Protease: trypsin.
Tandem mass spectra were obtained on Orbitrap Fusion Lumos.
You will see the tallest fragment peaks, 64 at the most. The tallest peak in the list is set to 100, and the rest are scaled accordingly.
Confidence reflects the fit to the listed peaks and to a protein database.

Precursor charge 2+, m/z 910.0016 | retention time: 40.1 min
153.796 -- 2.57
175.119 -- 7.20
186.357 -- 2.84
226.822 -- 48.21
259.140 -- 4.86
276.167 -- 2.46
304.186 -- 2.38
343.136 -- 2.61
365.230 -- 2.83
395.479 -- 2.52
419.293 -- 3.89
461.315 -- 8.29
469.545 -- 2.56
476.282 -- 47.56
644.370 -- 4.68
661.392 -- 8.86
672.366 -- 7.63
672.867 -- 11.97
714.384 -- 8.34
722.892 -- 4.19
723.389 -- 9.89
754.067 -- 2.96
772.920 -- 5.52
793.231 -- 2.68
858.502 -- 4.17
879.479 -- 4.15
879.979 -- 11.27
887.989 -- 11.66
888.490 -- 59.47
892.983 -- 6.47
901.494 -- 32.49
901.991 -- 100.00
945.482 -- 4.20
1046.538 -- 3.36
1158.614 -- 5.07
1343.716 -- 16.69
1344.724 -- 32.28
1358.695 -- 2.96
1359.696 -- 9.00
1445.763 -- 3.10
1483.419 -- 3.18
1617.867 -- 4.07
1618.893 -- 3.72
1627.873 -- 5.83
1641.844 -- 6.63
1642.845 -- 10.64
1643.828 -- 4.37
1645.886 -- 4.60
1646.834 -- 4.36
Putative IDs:
- [TMTpro]-RAEITPANADTVTR, probability 90%
Calculated mass: 1817.9920 Da | Explained intensity: 33% | Backbone bonds with an ion: 6 of 13
Interpreted peaks:
175.119,y1
259.140,y2-NH3
276.167,y2
461.315,b1
476.282,y4
644.370,b3-NH3
661.392,b3
672.366,b10(2+)
672.867,b10(2+) iso1
714.384,b11-NH3(2+)
722.892,b11(2+)
858.502,b5-NH3
901.494,precursor-NH3(2+)
1158.614,y11
1343.716,b10
1358.695,y13
1627.873,b13-NH3